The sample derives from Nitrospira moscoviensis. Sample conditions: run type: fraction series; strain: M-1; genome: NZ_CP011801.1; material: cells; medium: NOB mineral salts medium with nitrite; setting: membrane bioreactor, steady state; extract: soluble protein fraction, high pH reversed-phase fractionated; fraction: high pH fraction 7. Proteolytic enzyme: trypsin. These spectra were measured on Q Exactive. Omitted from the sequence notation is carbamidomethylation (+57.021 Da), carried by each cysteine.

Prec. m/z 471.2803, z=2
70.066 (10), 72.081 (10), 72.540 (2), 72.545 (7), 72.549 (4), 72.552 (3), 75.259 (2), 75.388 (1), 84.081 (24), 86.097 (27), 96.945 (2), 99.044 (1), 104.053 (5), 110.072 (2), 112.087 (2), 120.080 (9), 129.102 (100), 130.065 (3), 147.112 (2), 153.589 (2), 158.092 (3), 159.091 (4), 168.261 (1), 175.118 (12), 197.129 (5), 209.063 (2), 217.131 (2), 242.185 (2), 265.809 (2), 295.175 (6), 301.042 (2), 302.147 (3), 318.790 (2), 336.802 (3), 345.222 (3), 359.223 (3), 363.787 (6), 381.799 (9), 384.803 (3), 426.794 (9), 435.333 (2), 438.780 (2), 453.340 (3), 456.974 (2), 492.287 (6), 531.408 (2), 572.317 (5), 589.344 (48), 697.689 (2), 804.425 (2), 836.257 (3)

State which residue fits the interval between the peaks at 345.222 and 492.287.
That is a gap of 147.065, so it matches phenylalanine (F) (residue mass 147.068).

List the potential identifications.
[Gln->pyro-Glu]-QLKPFGIR, 98%

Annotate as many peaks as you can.
y1: 175.118
y3: 345.222
y4: 492.287
y5: 589.344
y5²⁺: 295.175
y6²⁺: 359.223
y1-NH3: 158.092
y5-NH3: 572.317
a2: 197.129
int(PFG): 302.147
imm. P: 70.066
imm. K-NH3: 84.081
imm. L/I: 86.097
imm. R-NH3: 112.087
imm. F: 120.080

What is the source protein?
Recombination protein RecR (recR, A0A0K2G6P5), residues 161 to 168.

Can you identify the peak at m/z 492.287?
The identity of the m/z 492.287 peak is y4: the last 4 residues (FGIR), charge 1+.

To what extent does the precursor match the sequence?
Error -3.6 ppm vs. calculated m/z 471.2820.